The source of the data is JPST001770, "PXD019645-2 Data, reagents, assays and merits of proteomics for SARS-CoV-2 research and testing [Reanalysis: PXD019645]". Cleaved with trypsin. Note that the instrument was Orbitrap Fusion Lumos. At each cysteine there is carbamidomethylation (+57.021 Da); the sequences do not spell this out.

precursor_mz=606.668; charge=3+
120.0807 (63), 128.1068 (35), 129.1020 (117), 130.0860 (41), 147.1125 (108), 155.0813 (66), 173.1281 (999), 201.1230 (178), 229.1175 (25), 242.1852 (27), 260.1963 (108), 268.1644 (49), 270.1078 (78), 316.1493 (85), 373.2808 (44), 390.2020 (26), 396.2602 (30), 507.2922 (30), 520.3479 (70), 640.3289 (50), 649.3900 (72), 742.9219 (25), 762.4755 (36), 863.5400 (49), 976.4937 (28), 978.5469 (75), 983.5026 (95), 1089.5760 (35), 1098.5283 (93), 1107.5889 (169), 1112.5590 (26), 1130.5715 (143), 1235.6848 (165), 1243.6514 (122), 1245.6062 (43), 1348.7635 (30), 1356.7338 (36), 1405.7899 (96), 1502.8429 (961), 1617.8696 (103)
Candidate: SIDPGLKEDTLEFLIK
Certainty: secure
Chemical formula: C83H136N18O27
Intensity explained: 85%
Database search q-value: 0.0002
Order taken from the database: S1-I2, D9-T10
Peak labels:
a2 173.13
y13 1502.84
b2 201.12
y9 1107.59
y10 1235.68
y1-18 129.10
y2 260.20
y1 147.11
y14 1617.87
y12 1405.79
b3 316.15
int(DPG) 270.11
y8 978.55
y5 649.39
y4 520.35
int(PG) 155.08
imm F 120.08
int(PGLKED) 640.33
int(PGL) 268.16
y3 373.28
y1-17 130.09
y6 762.48
y9-18 1089.58
int(PGLK) 396.26
y11 1348.76
y2-18 242.19
int(LEF) 390.20
y13-18(2+) 742.92
int(ID) 229.12